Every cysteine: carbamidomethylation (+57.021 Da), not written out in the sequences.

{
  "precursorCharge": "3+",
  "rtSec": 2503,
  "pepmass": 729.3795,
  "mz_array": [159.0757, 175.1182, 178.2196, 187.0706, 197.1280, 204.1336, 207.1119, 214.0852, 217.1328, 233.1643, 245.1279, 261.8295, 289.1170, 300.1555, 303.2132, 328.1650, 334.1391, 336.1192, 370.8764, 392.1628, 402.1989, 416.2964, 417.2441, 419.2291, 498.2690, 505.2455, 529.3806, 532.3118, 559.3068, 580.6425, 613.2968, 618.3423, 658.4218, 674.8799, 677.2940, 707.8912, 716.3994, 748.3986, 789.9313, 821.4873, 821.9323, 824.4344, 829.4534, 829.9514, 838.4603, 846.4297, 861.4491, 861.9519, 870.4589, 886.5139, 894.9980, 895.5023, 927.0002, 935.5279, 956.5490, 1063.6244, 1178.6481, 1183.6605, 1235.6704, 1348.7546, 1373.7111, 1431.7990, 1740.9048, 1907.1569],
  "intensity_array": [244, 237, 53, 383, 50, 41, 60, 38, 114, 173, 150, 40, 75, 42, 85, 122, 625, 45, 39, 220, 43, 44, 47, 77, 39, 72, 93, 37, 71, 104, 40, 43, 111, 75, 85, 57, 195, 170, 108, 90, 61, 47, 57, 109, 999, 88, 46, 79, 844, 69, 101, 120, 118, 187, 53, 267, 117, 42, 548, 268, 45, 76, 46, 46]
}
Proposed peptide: GEFLPFM[Oxidation]IGDKNYELLKR, possible, 50% / GEFIPFM[Oxidation]IGDKNYELLKR, possible, 50%
Labelled peaks for the first candidate: 175.1182 (y1 +R), 303.2132 (y2 +K), 416.2964 (y3 +L), 529.3806 (y4 +L), 658.4218 (y5 +E), 821.4873 (y6 +Y), 935.5279 (y7 +N), 1063.6244 (y8 +K), 532.3118 (y8 2+), 1178.6481 (y9 +D), 1235.6704 (y10 +G), 618.3423 (y10 2+), 1348.7546 (y11 +I), 674.8799 (y11 2+), 748.3986 (y12 2+ +M[Oxidation]), 821.9323 (y13 2+ +F), 870.4589 (y14 2+ +P), 927.0002 (y15 2+ +L), 187.0706 (b2 +GE), 334.1391 (b3 +F), 1431.7990 (y12-CH4SO), 716.3994 (y12-CH4SO 2+), 789.9313 (y13-CH4SO 2+), 838.4603 (y14-CH4SO 2+), 861.4491 (y14-H2O 2+), 861.9519 (y14-NH3 2+), 894.9980 (y15-CH4SO 2+), 159.0757 (a2), 217.1328 (internal-PF-CO), 245.1279 (internal-PF), 392.1628 (internal-PFM[Oxidation]), 505.2455 (internal-LPFM[Oxidation]), 677.2940 (internal-PFM[Oxidation]IGD), 895.5023 (y15-CH4SO 2+ isotope)

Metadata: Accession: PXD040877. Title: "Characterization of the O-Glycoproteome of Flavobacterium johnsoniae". In terms of species, the sample is from Flavobacterium johnsoniae UW101. Sample conditions: strain: UW101; extract: SDS-PAGE gel bands, trypsin digest. For digestion, trypsin was used. The instrument in this experiment was Orbitrap Fusion Lumos.